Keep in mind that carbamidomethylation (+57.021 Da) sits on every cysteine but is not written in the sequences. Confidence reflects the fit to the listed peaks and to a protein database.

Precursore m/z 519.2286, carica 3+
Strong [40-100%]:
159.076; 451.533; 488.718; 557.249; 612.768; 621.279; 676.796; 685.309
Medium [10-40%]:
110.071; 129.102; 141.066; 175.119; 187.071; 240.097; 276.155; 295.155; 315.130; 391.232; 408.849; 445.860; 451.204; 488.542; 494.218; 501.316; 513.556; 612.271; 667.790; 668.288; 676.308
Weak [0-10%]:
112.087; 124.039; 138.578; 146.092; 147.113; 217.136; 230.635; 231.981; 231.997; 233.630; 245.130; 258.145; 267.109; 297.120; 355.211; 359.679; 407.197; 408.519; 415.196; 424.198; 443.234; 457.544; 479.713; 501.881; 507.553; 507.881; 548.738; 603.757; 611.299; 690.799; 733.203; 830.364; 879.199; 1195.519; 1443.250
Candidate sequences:
* GEQQHEEEERER	99%
Mods: none; Molecular formula: C60H94N22O27; Intensity explained: 60%; Bonds covered: 9 of 11; Protein match: Cupin type-1 domain-containing protein (GLYMA_10G246500, A0A0R0HYM3); Neutral mass: 1554.664 Da; Order taken from the database: G1-E2, R10-E11
Fragment ions: {"110.07": "imm(H)", "112.09": "imm(R-NH3)", "159.08": "a2", "175.12": "y1", "187.07": "b2", "230.64": "y3^2+", "267.11": "internal HE", "295.16": "y4^2+", "297.12": "b3-H2O", "315.13": "b3", "359.68": "y5^2+", "415.20": "y6-H2O^2+", "424.20": "y6^2+", "443.23": "y3-NH3", "479.71": "y7-H2O^2+", "488.72": "y7^2+", "513.56": "precursor-NH3^3+", "548.74": "y8-NH3^2+", "557.25": "y8^2+", "612.27": "y9-H2O^2+", "612.77": "y9-NH3^2+", "621.28": "y9^2+", "676.31": "y10-H2O^2+", "676.80": "y10-NH3^2+", "685.31": "y10^2+", "830.36": "y6-NH3"}

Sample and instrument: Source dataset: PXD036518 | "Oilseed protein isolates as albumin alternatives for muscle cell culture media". Protease for the digest: trypsin. MS instrument: Orbitrap Exploris 480 | fragmentation: HCD.